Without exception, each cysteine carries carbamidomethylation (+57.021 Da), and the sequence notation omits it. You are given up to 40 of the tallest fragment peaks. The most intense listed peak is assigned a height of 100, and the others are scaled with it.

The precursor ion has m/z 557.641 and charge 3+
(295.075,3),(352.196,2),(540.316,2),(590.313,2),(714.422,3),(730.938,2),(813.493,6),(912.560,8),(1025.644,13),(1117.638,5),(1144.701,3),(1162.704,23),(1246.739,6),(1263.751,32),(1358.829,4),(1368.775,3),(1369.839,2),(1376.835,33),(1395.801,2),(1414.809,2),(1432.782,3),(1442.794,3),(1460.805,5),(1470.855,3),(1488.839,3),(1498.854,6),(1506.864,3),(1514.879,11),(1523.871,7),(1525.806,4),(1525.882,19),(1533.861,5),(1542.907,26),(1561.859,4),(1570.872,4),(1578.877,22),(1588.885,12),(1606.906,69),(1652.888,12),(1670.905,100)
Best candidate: M[+15.9949]M[+15.9949]LTHLVVRPGLGSK (firm, 99%)
PTMs: oxidation on M1 and oxidation on M2; Molecular formula: C72H127N21O20S2; Share of listed intensity explained: 51%; Precursor neutral mass: 1669.901 Da
Annotation:
  1670.905 parent
  1376.835 y(13)
  1263.751 y(12)
  1162.704 y(11)
  1025.644 y(10)
  912.560 y(9)
  1523.871 y(14)
  813.493 y(8)
  1460.805 b(14)-CH4SO
  1358.829 y(13)-H2O
  714.422 y(7)
  1144.701 y(11)-H2O
  295.075 b(2)
  352.196 int. LTH
  540.316 y(6)-H2O

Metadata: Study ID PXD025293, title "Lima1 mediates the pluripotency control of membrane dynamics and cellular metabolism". Sample organism: Mus musculus. Sample conditions: treatment: proximity-dependent biotinylation of Lima1 interactors; extract: anti-biotin antibody enrichment of biotinylated peptides. Enzyme: trypsin. Spectra were acquired on timsTOF Pro. Fragments with a clear isotope pattern were recalculated as singly charged ions.